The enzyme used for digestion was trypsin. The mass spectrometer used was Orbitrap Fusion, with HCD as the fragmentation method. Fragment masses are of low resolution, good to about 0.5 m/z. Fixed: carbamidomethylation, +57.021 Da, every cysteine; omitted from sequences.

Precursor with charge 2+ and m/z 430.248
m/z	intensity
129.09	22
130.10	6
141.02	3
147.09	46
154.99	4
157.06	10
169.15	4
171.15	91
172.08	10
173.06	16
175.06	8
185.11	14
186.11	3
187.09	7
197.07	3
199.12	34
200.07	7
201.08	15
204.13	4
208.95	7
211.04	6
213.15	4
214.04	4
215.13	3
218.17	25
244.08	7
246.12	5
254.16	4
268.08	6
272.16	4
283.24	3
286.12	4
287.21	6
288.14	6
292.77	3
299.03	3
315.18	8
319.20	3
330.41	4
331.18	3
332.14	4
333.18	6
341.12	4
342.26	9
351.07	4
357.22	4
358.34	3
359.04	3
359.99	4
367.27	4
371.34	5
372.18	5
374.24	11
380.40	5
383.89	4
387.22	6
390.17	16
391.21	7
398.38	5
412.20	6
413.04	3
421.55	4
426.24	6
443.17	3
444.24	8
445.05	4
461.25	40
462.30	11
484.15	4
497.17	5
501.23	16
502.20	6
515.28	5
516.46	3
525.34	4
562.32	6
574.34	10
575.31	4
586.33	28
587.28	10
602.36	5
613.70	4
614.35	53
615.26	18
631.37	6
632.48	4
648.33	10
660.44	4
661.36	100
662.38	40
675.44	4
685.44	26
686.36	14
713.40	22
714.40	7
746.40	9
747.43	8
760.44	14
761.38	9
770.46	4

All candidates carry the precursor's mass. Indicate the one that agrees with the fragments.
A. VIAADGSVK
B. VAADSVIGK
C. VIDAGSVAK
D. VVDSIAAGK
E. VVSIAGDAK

E
Per candidate, the matched b and y ions number 9 for A, 9 for B, 7 for C, 8 for D and 14 for E.

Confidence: firm
Matched peaks:
661.36 → y7
171.15 → a2
147.09 → y1
461.25 → y5
662.38 → y7 iso1
199.12 → b2
685.44 → a8
218.17 → y2
129.09 → y1-H2O
713.40 → b8
390.17 → y4
201.08 → y2-NH3
760.44 → y8
462.30 → y5 iso1
574.34 → y6
761.38 → y8 iso1
444.24 → y5-NH3
315.18 → y3-H2O
714.40 → b8 iso1
333.18 → y3
286.12 → b3
575.31 → y6 iso1